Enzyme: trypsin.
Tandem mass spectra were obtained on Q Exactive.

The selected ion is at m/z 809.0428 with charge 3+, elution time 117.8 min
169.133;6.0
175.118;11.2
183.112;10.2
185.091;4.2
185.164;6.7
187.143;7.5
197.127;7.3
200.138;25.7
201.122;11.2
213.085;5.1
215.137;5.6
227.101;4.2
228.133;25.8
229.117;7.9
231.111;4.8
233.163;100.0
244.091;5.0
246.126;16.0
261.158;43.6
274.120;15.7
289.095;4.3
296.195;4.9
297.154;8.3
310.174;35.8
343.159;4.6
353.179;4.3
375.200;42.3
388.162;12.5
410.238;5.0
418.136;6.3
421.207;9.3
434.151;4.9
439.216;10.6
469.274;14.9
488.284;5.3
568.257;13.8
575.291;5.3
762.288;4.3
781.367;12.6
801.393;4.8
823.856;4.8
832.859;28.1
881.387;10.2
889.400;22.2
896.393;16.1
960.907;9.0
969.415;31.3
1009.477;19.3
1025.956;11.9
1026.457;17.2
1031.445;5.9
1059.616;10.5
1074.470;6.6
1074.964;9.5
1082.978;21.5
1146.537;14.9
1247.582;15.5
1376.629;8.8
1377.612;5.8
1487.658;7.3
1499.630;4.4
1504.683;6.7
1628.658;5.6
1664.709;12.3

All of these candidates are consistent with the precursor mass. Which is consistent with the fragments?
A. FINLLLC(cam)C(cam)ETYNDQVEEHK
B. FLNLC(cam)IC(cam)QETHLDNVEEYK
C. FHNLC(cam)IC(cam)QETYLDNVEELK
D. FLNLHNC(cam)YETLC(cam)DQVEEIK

B

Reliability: 0.99
Peaks accounted for:
  200.138 int(LN-CO)
  201.122 int(LD-CO)
  228.133 int(LN)
  229.117 int(LD)
  233.163 a(2)
  246.126 int(LC(cam)-CO)
  261.158 b(2)
  274.120 int(LC(cam))
  289.095 int(C(cam)Q)
  310.174 y(2)
  343.159 int(LDN)
  375.200 b(3)
  388.162 int(NLC(cam))
  418.136 int(C(cam)QE)
  421.207 y(3)-H2O
  434.151 int(C(cam)IC(cam))
  439.216 y(3)
  488.284 b(4)
  568.257 y(4)
  781.367 y(6)
  823.856 y(13)-H2O 2+
  832.859 y(13) 2+
  889.400 y(14) 2+
  896.393 y(7)
  960.907 y(15)-NH3 2+
  969.415 y(15) 2+
  1009.477 y(8)
  1025.956 y(16) 2+
  1026.457 y(16) 2+ isotope
  1074.470 y(17)-NH3 2+
  1074.964 y(17)-NH3 2+ isotope
  1082.978 y(17) 2+
  1146.537 y(9)
  1247.582 y(10)
  1376.629 y(11)
  1487.658 y(12)-NH3
  1504.683 y(12)
  1664.709 y(13)